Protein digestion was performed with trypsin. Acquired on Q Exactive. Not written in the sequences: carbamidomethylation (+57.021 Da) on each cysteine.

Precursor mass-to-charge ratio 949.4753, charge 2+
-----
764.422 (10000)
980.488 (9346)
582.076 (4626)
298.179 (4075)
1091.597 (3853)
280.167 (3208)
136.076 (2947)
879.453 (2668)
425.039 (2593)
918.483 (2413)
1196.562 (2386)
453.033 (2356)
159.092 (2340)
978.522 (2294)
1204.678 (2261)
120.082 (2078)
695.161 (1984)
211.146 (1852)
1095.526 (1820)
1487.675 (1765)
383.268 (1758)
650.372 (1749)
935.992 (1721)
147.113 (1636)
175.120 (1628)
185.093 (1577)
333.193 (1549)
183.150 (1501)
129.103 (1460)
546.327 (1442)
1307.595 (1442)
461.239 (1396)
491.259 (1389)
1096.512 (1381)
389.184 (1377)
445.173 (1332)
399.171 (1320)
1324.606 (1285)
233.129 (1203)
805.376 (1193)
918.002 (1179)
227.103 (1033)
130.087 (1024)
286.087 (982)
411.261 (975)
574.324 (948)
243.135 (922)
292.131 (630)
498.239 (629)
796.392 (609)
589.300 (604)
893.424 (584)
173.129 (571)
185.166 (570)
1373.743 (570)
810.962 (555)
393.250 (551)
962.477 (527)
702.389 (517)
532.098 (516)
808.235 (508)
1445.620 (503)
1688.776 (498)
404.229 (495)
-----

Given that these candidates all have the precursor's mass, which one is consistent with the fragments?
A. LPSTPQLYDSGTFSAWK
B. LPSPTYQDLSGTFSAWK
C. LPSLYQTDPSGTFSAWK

LPSLYQTDPSGTFSAWK, candidate C.

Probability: 99%
Peak assignments: 147.113: y1, 333.193: y2, 404.229: y3, 491.259: y4, 796.392: y7, 980.488: y9, 1095.526: y10, 1196.562: y11, 1324.606: y12, 1487.675: y13, 211.146: b2, 298.179: b3, 411.261: b4, 574.324: b5, 702.389: b6, 129.103: y1-H2O, 130.087: y1-NH3, 962.477: y9-H2O, 1307.595: y12-NH3, 280.167: b3-H2O, 393.250: b4-H2O, 183.150: a2, 383.268: a4, 546.327: a5, 185.093: internal PS, 292.131: internal YQ, 461.239: internal PSLY, 589.300: internal PSLYQ, 120.082: immonium F, 136.076: immonium Y, 159.092: immonium W